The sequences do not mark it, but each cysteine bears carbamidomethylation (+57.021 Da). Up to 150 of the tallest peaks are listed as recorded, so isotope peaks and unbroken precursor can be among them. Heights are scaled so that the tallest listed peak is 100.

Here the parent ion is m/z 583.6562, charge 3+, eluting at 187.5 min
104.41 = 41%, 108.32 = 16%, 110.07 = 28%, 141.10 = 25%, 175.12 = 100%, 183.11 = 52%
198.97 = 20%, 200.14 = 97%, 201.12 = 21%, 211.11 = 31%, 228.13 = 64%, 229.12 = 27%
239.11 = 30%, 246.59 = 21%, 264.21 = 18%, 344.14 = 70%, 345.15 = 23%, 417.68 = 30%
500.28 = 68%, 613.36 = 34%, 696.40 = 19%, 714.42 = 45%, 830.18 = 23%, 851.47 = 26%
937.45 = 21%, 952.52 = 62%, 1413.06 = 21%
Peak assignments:
  175.12 y1
  500.28 y4
  613.36 y5
  714.42 y6
  851.47 y7
  952.52 y8
  228.13 b2
  696.40 y6-H2O
  211.11 b2-NH3
  200.14 a2
  201.12 int ID-CO
  229.12 int ID
  239.11 int TH
  344.14 int IDD
  110.07 immonium H
  345.15 int IDD 13C
Peptide candidates:
#1 INIDDLITHTLPLDR 99%
Mods: none
Formula: C77H129N21O25
Theoretical neutral mass: 1747.9468 Da
Explained intensity: 72%
Protein: S-(hydroxymethyl)glutathione dehydrogenase (L490_4660, A0ABR4RK90)
Residues the ladder does not order: I1-N2, I3-I7, P12-D14

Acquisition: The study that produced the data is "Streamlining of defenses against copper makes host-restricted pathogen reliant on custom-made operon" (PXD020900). The sample was sourced from Bordetella bronchiseptica. Enzymatic digestion was performed using trypsin. Acquisition was done on Q Exactive.